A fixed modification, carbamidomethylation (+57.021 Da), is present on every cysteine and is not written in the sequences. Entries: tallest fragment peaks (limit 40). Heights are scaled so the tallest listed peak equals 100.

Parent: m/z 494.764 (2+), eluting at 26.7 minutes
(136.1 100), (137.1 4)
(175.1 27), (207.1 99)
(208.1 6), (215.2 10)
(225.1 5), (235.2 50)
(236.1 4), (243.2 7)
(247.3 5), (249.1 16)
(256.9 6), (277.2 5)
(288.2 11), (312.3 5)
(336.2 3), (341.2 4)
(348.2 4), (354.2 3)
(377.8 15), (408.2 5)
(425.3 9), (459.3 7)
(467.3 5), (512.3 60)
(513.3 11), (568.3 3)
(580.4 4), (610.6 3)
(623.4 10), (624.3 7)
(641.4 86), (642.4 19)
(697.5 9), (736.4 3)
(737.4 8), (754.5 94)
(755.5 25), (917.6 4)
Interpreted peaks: 136.1: Imm-Y, 175.1: y1, 207.1: a2, 235.2: b2, 256.9: y4++, 288.2: y2, 348.2: b3, 377.8: y6++, 425.3: y3, 512.3: y4, 513.3: y4 iso1, 623.4: y5-H2O, 641.4: y5, 642.4: y5 iso1, 736.4: y6-H2O, 737.4: y6-NH3, 754.5: y6, 755.5: y6 iso1, 917.6: y7
Assignment: AYLESHLR (confident)
Modified residues: none
Elemental formula: C44H69N13O13
Intensity explained: 84%
Residues the ladder does not order: none

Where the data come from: Sample from Mycolicibacterium smegmatis. The sample: material: whole cells; medium: Middlebrook 7H9; time: mid-exponential phase (OD600 0.8); genotype: wild type. Digestion protease: trypsin. Data were collected on Orbitrap Fusion. Low-resolution MS/MS; allow 0.5 m/z on fragment masses.